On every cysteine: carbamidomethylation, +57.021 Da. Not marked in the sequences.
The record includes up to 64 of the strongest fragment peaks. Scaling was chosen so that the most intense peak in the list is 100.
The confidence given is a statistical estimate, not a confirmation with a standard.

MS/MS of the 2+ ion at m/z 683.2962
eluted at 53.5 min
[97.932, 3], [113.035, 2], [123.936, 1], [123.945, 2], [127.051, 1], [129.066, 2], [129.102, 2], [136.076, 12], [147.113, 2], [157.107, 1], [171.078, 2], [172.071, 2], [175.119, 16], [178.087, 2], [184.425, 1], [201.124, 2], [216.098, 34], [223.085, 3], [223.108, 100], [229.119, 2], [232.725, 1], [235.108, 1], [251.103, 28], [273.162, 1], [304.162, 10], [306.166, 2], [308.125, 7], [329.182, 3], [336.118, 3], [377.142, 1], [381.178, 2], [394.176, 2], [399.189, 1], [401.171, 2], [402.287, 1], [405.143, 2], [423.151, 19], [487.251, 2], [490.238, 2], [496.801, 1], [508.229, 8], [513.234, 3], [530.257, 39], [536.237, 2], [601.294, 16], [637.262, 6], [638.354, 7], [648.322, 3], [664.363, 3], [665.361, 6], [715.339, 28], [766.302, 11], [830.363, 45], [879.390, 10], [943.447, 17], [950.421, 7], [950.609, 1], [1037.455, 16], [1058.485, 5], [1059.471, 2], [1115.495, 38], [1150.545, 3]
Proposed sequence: SYGDIDNAPEER
Posterior probability: 99%
Monoisotopic mass: 1364.5844 Da | Precursor error: -4.8 ppm | Intensity explained: 71% | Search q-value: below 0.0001 | From protein: Elongation factor Tu (NEMVEDRAFT_v1g229673, A7S8T2) | Species: Nematostella vectensis | Precursor neutral mass: 1364.578 Da | Residues whose order the peaks leave open: S1-Y2, P9-E10
What each peak is:
[97.932, 3] = ?, [113.035, 2] = ?, [123.936, 1] = ?, [123.945, 2] = ?, [127.051, 1] = ?, [129.066, 2] = ?, [129.102, 2] = ?, [136.076, 12] = imm Y, [147.113, 2] = ?, [157.107, 1] = y1-H2O, [171.078, 2] = ?, [172.071, 2] = ?, [175.119, 16] = y1, [178.087, 2] = ?, [184.425, 1] = ?, [201.124, 2] = int. DI-CO, [216.098, 34] = ?, [223.085, 3] = ?, [223.108, 100] = a2, [229.119, 2] = int. DI, [232.725, 1] = ?, [235.108, 1] = ?, [251.103, 28] = b2, [273.162, 1] = ?, [304.162, 10] = y2, [306.166, 2] = ?, [308.125, 7] = b3, [329.182, 3] = ?, [336.118, 3] = int. YGD, [377.142, 1] = ?, [381.178, 2] = ?, [394.176, 2] = ?, [399.189, 1] = ?, [401.171, 2] = ?, [402.287, 1] = ?, [405.143, 2] = b4-H2O, [423.151, 19] = b4, [487.251, 2] = ?, [490.238, 2] = ?, [496.801, 1] = ?, [508.229, 8] = ?, [513.234, 3] = y4-NH3, [530.257, 39] = y4, [536.237, 2] = b5, [601.294, 16] = y5, [637.262, 6] = ?, [638.354, 7] = ?, [648.322, 3] = ?, [664.363, 3] = ?, [665.361, 6] = ?, [715.339, 28] = y6, [766.302, 11] = ?, [830.363, 45] = y7, [879.390, 10] = ?, [943.447, 17] = y8, [950.421, 7] = ?, [950.609, 1] = ?, [1037.455, 16] = ?, [1058.485, 5] = y9, [1059.471, 2] = ?, [1115.495, 38] = y10, [1150.545, 3] = ?

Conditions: The specimen is from Nematostella vectensis. The digestion used trypsin. The mass spectrometer used was Q Exactive, with HCD as the fragmentation method.